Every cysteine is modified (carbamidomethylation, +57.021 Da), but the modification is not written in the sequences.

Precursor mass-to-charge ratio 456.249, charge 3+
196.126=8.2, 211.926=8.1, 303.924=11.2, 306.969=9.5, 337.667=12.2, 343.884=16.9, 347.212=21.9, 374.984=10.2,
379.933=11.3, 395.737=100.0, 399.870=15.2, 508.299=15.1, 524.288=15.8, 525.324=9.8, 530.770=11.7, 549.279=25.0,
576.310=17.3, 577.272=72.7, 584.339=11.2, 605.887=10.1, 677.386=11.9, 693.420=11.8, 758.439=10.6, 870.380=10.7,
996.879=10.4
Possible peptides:
#1 YRGAEPPAPRPR	highly likely, 90%
Modifications: none | Molecular formula: C60H95N21O16 | Calculated monoisotopic mass: 1365.7266 Da | Matched intensity: 61% | Bonds covered: 4 of 11 | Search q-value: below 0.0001 | Protein: Exocyst complex component SEC5 (CTHT_0033650, G0S5U5) | Protein positions: 183-194 | Neutral mass: 1365.725 Da
Peak labels: {"395.737": "y7^2", "577.272": "b5", "549.279": "a5", "347.212": "y6^2", "524.288": "y10^2", "508.299": "y4-NH3", "337.667": "b6^2", "693.420": "y6", "525.324": "y4"}

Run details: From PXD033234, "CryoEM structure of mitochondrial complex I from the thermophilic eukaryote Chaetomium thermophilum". Sample origin: Thermochaetoides thermophila. Digestion of the proteins employed trypsin. MS2 spectra: HCD, acquired on Orbitrap Fusion Lumos.